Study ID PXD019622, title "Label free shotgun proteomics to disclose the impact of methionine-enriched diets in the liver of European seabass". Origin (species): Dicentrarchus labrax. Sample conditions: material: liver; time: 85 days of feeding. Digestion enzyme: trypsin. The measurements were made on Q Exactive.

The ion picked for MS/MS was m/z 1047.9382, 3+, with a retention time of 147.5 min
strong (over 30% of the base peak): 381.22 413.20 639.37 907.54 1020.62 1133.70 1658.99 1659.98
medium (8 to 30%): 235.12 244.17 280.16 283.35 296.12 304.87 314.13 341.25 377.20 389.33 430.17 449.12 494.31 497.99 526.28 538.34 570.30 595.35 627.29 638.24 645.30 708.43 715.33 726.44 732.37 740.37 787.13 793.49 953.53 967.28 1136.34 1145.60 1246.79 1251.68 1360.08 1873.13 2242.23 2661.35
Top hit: LTPSITILGC[Carbamidomethyl]NVTIPSEVIILNSIVLPHK, probability 0.90
Molecular formula: C143H245N35O41S; Calculated monoisotopic mass: 3140.7883 Da; Precursor mass error: +1.4 ppm; Bonds covered: 10 of 28; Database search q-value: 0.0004; Species: Dicentrarchus labrax; Precursor neutral mass: 3140.793 Da; Residues the ladder does not order: L1-I7, L8-V12, T13-I14, P15-V18, S23-V25, P27-K29
Peak identities:
ion	m/z
int PSE-H2O	296.12
int PSE	314.13
y3	381.22
int PSEV	413.20
y4	494.31
int PSEVI	526.28
b6-H2O	595.35
int PSEVII	639.37
b7-H2O	708.43
b7	726.44
y7	793.49
y8	907.54
y9	1020.62
y10	1133.70
y11	1246.79
b12-H2O	1251.68
y15	1658.99
y15 M+1	1659.98
y17	1873.13